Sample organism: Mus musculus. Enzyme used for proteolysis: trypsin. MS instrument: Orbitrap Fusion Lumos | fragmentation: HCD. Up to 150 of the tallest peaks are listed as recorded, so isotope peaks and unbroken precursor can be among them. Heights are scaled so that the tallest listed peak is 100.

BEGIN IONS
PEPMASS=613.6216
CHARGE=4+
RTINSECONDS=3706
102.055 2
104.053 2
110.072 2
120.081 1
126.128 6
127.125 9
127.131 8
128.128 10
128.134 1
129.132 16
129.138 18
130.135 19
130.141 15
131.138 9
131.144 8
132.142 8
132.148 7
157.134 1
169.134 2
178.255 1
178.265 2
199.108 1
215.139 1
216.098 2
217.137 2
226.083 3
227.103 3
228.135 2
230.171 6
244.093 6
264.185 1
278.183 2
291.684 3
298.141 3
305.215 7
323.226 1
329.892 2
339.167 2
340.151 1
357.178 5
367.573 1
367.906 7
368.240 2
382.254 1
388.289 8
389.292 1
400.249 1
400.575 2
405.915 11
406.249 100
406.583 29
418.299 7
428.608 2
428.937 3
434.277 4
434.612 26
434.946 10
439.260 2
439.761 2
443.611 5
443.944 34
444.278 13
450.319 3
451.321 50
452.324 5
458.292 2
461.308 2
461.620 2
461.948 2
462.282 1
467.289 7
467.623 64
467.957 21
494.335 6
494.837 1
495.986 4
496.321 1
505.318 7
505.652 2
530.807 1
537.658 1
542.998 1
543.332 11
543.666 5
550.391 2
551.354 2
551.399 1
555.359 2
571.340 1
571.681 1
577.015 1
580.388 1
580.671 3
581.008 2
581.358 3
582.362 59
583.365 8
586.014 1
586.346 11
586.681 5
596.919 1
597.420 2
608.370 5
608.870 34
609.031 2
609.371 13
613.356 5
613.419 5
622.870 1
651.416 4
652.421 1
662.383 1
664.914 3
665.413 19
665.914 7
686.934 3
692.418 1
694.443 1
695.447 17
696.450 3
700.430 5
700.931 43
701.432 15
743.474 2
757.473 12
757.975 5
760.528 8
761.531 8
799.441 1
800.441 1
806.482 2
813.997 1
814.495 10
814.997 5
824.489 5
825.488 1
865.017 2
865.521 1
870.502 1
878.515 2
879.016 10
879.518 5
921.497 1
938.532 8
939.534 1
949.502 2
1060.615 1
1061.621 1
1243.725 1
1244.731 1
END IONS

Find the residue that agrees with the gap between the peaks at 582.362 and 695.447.
A difference of 113.085 is observed; it matches leucine or isoleucine (L/I), residue mass 113.084.

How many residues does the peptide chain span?
13 residues in total.

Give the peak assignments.
451.321: y1, 582.362: y2, 291.684: y2 2+, 695.447: y3, 824.489: y4, 938.532: y5, 418.299: b1, 555.359: b2, 278.183: b2 2+, 494.335: b3 2+, 329.892: b3 3+, 551.354: b4 2+, 367.906: b4 3+, 608.870: b5 2+, 406.249: b5 3+, 665.413: b6 2+, 443.944: b6 3+, 700.931: b7 2+, 467.623: b7 3+, 757.473: b8 2+, 505.318: b8 3+, 814.495: b9 2+, 543.332: b9 3+, 879.016: b10 2+, 586.346: b10 3+, 806.482: y4-H2O, 692.418: b7-NH3 2+, 870.502: b10-NH3 2+, 216.098: int. NE-CO, 226.083: int. NE-H2O, 228.135: int. IN, 244.093: int. NE, 339.167: int. INE-H2O, 357.178: int. INE, 662.383: int. K(tmtpro)ND, 799.441: int. HK(tmtpro)ND, 102.055: E immonium, 104.053: M immonium, 110.072: H immonium, 305.215: cleaved tag, 126.128: tag reporter, 127.125: tag reporter, 127.131: tag reporter, 128.128: tag reporter, 128.134: tag reporter, 129.132: tag reporter, 129.138: tag reporter, 130.135: tag reporter, 130.141: tag reporter, 131.138: tag reporter, 131.144: tag reporter, 132.142: tag reporter, 132.148: tag reporter, 368.240: b4 3+ 13C, 406.583: b5 3+ 13C, 444.278: b6 3+ 13C, 452.324: y1 13C, 467.957: b7 3+ 13C, 494.837: b3 2+ 13C, 505.652: b8 3+ 13C, 543.666: b9 3+ 13C, 583.365: y2 13C, 586.681: b10 3+ 13C, 609.371: b5 2+ 13C, 665.914: b6 2+ 13C, 696.450: y3 13C, 701.432: b7 2+ 13C, 757.975: b8 2+ 13C, 800.441: int. HK(tmtpro)ND 13C, 814.997: b9 2+ 13C, 825.488: y4 13C, 879.518: b10 2+ 13C, 939.534: y5 13C

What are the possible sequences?
(tmtpro)-LHK(tmtpro)NDIAINELMK(tmtpro), 99%

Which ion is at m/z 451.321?
Peak m/z 451.321 -> y1: the last residue (K), charge 1+.

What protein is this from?
26S proteasome non-ATPase regulatory subunit 7 (Psmd7, P26516), residues 101 to 113.